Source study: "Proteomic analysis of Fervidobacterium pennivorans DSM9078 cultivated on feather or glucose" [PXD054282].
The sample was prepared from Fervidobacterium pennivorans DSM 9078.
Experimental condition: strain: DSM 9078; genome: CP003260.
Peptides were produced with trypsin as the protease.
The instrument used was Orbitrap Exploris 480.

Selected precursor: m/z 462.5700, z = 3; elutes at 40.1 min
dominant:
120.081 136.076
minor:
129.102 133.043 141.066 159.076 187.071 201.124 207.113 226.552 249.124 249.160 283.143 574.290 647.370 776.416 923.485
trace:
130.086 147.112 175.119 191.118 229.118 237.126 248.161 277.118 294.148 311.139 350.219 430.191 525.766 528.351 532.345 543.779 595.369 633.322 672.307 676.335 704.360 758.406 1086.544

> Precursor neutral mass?
In daltons, 1384.688, from (m/z − 1.00728) × 3.

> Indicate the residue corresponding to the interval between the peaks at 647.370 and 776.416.
Gap: 129.046 | Match: glutamate (E) | Residue mass: 129.043

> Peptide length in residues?
Length: 12 residues.

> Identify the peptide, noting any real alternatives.
ADIYFEDGKVTK - very high

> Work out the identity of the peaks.
120.081: imm. F
129.102: y1-H2O
130.086: y1-NH3
136.076: imm. Y
147.112: y1
159.076: a2
187.071: b2
201.124: internal-VT
229.118: internal-DI
248.161: y2
249.124: internal-FE-CO
277.118: internal-FE
283.143: internal-YF-CO
311.139: internal-YF
430.191: internal-EDGK
532.345: y5
543.779: y9 2+
647.370: y6
758.406: y7-H2O
776.416: y7
923.485: y8
1086.544: y9